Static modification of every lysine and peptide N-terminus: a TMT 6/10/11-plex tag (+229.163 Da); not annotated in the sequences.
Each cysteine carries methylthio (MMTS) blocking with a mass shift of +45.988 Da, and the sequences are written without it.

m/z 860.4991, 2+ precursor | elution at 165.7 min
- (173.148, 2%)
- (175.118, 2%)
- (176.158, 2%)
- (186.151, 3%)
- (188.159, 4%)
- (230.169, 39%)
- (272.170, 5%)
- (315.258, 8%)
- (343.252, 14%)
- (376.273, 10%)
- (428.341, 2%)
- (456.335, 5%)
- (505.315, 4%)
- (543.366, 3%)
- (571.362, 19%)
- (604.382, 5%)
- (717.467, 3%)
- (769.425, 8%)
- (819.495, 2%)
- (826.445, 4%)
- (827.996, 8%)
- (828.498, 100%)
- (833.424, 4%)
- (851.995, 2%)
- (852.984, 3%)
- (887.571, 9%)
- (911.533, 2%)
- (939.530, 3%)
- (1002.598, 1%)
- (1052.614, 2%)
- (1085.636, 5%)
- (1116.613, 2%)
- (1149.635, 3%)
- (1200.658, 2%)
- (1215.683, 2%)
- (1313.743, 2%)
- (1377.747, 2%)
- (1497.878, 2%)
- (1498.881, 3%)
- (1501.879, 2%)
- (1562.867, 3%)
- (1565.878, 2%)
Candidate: LLDM[Oxidation]DGIIVEK
Est. probability: 0.99
Modified residues: oxidation on M4
Elemental formula: C71[13C]8H136N14[15N]2O23S
Precursor mass error: -3.3 ppm
Bonds covered: 9 of 10
Observed mass: 1718.984 Da
Identified fragments:
- (173.148, 2%) "?"
- (175.118, 2%) "?"
- (176.158, 2%) "?"
- (186.151, 3%) "?"
- (188.159, 4%) "?"
- (230.169, 39%) "intact tag"
- (272.170, 5%) "?"
- (315.258, 8%) "a1+"
- (343.252, 14%) "b1+"
- (376.273, 10%) "y1+"
- (428.341, 2%) "a2+"
- (456.335, 5%) "b2+"
- (505.315, 4%) "y2+"
- (543.366, 3%) "a3+"
- (571.362, 19%) "b3+"
- (604.382, 5%) "y3+"
- (717.467, 3%) "y4+"
- (769.425, 8%) "b5-CH4SO+"
- (819.495, 2%) "?"
- (826.445, 4%) "b6-CH4SO+"
- (827.996, 8%) "?"
- (828.498, 100%) "prec-CH4SO++"
- (833.424, 4%) "b5+"
- (851.995, 2%) "?"
- (852.984, 3%) "?"
- (887.571, 9%) "y6+"
- (911.533, 2%) "?"
- (939.530, 3%) "b7-CH4SO+"
- (1002.598, 1%) "y7+"
- (1052.614, 2%) "b8-CH4SO+"
- (1085.636, 5%) "y8-CH4SO+"
- (1116.613, 2%) "b8+"
- (1149.635, 3%) "y8+"
- (1200.658, 2%) "y9-CH4SO+"
- (1215.683, 2%) "b9+"
- (1313.743, 2%) "y10-CH4SO+"
- (1377.747, 2%) "y10+"
- (1497.878, 2%) "?"
- (1498.881, 3%) "?"
- (1501.879, 2%) "?"
- (1562.867, 3%) "?"
- (1565.878, 2%) "?"

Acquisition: The study covers Mus musculus and Rattus norvegicus. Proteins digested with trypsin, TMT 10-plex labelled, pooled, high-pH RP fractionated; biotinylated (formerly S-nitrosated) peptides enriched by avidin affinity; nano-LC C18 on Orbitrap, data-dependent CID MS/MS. Digestion was done with trypsin. Instrument of acquisition: Q Exactive HF.